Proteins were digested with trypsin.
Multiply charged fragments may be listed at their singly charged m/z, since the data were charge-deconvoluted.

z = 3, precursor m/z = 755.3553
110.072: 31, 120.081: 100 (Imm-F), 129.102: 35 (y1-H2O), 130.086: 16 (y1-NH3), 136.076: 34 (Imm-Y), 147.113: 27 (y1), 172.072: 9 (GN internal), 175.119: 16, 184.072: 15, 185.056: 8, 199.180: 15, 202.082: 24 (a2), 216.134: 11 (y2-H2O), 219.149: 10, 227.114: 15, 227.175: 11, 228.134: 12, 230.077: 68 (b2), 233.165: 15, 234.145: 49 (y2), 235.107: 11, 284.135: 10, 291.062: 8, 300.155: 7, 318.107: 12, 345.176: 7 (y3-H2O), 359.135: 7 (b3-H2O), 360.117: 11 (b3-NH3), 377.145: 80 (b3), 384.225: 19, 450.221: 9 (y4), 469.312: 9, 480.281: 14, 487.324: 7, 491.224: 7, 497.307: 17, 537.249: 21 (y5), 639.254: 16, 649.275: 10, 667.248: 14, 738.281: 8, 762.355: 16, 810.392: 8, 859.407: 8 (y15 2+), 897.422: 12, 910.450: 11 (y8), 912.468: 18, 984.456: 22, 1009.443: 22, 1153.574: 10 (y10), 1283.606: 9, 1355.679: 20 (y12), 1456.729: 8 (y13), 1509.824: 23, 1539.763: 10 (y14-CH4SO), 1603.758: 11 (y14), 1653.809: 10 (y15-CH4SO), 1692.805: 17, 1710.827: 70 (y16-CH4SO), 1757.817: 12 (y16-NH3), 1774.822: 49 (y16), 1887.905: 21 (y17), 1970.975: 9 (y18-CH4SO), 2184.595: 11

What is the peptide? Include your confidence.
NDFLGNM[Oxidation]TTTSRPYISSESK - firm